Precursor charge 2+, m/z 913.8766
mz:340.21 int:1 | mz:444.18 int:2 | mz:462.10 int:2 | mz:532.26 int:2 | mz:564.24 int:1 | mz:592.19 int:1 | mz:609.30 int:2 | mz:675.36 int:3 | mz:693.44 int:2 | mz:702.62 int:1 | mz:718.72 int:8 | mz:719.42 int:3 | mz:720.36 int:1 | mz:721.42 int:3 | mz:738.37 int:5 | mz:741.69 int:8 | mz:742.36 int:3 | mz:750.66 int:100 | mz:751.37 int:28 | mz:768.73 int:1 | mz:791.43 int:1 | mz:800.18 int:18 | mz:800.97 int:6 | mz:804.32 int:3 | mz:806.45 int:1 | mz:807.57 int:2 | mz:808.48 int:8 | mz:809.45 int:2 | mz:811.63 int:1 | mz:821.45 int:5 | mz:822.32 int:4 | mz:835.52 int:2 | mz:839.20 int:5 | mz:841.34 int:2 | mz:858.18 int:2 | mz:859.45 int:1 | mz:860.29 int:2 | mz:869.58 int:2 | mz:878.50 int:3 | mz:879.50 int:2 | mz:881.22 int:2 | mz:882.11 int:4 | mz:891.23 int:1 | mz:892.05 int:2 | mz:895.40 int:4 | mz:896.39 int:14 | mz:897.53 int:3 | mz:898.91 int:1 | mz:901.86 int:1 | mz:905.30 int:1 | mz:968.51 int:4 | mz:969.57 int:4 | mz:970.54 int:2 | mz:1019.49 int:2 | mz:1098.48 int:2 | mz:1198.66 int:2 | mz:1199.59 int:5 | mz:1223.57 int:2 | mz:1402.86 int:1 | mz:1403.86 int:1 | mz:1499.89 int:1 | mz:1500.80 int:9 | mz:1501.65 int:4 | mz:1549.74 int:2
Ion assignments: nothing assigned
Top candidate: none found

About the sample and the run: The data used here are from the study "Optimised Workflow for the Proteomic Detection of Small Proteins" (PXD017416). Organism(s): Bacillus subtilis subsp. subtilis str. 168. Sample details: strain: 168 trp+; material: cells (intracellular proteins); extract: Lys-C digest; method: LTQ Orbitrap Elite, CID. Note that fragmentation was by CID. Fragment m/z values are accurate only to about 0.5.